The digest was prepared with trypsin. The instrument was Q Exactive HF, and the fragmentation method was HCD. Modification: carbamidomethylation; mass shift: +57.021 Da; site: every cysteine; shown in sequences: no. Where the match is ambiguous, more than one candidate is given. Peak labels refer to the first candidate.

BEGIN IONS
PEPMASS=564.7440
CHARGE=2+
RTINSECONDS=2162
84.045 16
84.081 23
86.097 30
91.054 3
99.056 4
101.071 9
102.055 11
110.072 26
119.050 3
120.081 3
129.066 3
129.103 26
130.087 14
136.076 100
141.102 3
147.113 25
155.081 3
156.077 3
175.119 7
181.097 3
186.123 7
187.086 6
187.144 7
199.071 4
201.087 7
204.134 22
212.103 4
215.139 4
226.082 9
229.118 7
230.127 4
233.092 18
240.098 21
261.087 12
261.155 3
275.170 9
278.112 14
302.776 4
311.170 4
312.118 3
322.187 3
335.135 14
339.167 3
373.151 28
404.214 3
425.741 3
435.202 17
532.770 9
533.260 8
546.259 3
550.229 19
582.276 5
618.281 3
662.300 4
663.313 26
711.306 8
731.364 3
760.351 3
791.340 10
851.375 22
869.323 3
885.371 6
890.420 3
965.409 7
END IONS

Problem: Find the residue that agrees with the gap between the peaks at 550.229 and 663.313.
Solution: The separation is 113.084, consistent with leucine or isoleucine (L/I) at residue mass 113.084.

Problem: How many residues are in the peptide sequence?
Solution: 10 amino acid residues.

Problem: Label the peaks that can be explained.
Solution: 84.081 = imm(K-NH3) | 86.097 = imm(L/I) | 101.071 = internal AG-CO | 129.066 = internal AG | 129.103 = y1-H2O | 130.087 = y1-NH3 | 136.076 = imm(Y) | 147.113 = y1 | 186.123 = y2-H2O | 204.134 = y2 | 229.118 = internal ID | 261.087 = b2-NH3 | 275.170 = y3 | 278.112 = b2 | 335.135 = b3 | 435.202 = y4 | 550.229 = y5 | 663.313 = y6 | 851.375 = y8 | 965.409 = y9

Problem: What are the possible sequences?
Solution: YNGMIDCAGK (99%)

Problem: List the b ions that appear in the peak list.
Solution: b2 and b3.